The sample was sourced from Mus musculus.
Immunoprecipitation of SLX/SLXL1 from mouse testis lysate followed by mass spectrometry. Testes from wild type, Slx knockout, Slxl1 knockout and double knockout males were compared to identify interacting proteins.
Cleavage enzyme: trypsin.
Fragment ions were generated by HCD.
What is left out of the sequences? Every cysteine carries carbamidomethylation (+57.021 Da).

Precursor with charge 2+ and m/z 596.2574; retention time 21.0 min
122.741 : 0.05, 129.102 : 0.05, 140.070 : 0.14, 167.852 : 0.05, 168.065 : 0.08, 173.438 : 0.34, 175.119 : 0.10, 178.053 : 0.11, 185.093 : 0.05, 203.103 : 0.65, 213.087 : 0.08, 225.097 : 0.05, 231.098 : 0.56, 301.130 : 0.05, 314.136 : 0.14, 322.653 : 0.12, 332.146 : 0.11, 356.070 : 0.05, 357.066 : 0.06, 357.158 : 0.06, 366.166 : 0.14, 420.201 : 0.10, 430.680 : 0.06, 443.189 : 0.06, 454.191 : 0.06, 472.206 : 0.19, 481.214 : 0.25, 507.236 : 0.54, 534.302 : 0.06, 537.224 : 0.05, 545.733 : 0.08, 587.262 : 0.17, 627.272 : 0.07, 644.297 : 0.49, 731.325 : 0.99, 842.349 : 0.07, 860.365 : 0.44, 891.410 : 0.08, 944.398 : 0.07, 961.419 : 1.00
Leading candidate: TETESHSNMR, very strong, 99%
PTMs: none; Molecular formula: C45H74N16O20S; Calculated monoisotopic mass: 1190.4986 Da; Precursor error: +1.4 ppm; Explained intensity: 83%; Cleavages seen: 8 of 9; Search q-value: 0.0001; From protein: Pericentriolar material 1 protein (Pcm1, Q9R0L6); Protein positions: 1530-1539; Neutral mass: 1190.500 Da; Residues the ladder does not order: N8-M9
Peaks accounted for:
ion	m/z
y8	961.419
y6	731.325
a2	203.103
b2	231.098
y4	507.236
y5	644.297
y7	860.365
y8++	481.214
y8-H2O++	472.206
parent-H2O++	587.262
b3-H2O	314.136
y6++	366.166
y5++	322.653
b3	332.146
y3	420.201
y1	175.119
y9++	545.733
b2-H2O	213.087
y7-H2O	842.349
y5-NH3	627.272
y8-NH3	944.398
y6-H2O++	357.158
internal-SH	225.097
y9-NH3++	537.224